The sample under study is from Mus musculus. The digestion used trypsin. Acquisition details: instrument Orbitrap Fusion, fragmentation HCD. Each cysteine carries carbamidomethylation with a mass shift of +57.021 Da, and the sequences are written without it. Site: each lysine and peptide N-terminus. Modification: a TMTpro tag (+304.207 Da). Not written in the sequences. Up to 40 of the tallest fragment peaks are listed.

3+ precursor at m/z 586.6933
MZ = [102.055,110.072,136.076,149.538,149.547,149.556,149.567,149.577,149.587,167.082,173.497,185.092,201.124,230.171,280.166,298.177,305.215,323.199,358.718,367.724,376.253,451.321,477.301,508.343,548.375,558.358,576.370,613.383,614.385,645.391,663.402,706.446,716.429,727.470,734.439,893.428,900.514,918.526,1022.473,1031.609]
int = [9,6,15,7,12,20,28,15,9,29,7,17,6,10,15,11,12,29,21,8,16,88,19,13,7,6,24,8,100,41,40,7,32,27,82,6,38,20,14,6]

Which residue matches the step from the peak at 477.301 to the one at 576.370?
The match is valine (V): gap 99.069, residue mass 99.068.

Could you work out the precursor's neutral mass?
That works out to 1757.058 Da: (m/z − 1.00728) × 3.

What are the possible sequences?
ATVSAPSLLYK (almost certain)

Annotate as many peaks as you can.
451.321: y1 +K, 614.385: y2 +Y, 727.470: y3 +L, 376.253: b1 +A, 477.301: b2 +T, 576.370: b3 +V, 663.402: b4 +S, 734.439: b5 +A, 918.526: b7 +PS, 1031.609: b8 +L, 558.358: b3-H2O, 645.391: b4-H2O, 716.429: b5-H2O, 900.514: b7-H2O, 548.375: a3, 706.446: a5, 167.082: PS-H2O internal, 185.092: PS internal, 201.124: TV internal, 280.166: PSL-H2O internal, 298.177: PSL internal, 136.076: imm Y, 305.215: tag ion